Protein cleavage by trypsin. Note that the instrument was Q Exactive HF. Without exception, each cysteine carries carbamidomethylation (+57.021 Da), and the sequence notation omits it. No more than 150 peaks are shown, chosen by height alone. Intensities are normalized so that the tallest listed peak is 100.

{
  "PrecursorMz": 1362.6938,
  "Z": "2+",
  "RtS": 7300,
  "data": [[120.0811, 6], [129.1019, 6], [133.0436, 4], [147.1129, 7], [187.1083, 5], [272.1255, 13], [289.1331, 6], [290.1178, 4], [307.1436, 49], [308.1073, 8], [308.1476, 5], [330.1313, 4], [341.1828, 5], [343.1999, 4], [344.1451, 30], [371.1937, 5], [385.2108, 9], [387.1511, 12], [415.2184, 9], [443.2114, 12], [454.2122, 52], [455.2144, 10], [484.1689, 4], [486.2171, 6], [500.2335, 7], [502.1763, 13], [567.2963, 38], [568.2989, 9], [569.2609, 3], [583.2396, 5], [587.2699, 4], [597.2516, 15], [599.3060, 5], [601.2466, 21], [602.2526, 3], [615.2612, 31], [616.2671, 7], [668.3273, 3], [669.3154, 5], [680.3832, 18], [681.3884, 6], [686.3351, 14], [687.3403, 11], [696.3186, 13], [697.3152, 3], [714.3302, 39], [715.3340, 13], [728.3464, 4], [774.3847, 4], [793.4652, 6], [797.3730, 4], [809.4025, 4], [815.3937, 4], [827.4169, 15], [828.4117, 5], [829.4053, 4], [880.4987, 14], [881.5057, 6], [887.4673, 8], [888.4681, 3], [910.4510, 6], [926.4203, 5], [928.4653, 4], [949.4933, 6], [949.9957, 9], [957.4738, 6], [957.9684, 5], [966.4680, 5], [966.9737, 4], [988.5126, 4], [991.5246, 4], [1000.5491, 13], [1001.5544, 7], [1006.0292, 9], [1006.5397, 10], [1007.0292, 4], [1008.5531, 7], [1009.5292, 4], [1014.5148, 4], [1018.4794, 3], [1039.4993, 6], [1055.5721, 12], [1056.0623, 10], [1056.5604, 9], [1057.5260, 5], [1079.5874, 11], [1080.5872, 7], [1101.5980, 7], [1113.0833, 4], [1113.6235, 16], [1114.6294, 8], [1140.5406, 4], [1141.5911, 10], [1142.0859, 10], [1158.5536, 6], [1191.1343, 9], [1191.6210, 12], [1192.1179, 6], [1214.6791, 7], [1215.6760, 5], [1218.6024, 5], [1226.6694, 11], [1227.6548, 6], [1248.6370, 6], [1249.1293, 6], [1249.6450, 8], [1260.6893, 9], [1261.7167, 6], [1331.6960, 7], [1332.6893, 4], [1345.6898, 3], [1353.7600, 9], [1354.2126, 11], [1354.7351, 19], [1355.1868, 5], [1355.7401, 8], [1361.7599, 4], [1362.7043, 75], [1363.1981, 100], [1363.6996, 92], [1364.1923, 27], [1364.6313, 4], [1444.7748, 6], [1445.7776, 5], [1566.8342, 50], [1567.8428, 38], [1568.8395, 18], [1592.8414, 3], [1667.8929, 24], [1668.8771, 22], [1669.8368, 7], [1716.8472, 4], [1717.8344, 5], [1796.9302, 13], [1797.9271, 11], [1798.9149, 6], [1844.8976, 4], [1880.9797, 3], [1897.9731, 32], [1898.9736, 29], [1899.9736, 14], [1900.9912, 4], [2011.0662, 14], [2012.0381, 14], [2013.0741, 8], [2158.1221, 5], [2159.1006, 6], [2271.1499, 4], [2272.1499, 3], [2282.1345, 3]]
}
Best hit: none found
Neutral mass: 2723.373 Da